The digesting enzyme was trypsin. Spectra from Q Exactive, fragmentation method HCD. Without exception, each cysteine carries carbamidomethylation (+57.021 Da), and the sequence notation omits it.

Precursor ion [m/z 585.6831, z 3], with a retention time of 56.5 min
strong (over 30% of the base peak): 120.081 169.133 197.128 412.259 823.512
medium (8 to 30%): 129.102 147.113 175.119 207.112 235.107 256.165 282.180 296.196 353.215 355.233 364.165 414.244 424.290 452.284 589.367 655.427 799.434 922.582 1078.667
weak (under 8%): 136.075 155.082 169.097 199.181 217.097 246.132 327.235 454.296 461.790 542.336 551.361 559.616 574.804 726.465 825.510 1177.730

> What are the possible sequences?
* FSFPVVGVVPAIKPAAR - 99%

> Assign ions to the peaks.
ion	m/z
immonium F	120.08
internal-PA	169.10
internal-PV-28	169.13
y1	175.12
internal-PV	197.13
a2	207.11
b2-18	217.10
b2	235.11
internal-VVG	256.17
internal-PAI	282.18
internal-PVV	296.20
internal-PVVG	353.22
internal-VVGV	355.23
b3-18	364.17
y8^2+	412.26
y4	414.24
internal-PVVGV	452.28
y9^2+	461.79
y5	542.34
y12^2+	589.37
y6	655.43
y7	726.47
y8	823.51
y9	922.58
y11	1078.67
y12	1177.73

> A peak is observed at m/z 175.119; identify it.
The ion y1 accounts for m/z 175.119: the last residue (R), charge 1+.

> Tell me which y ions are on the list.
y1, y4, y5, y6, y7, y8, y9, y11 and y12.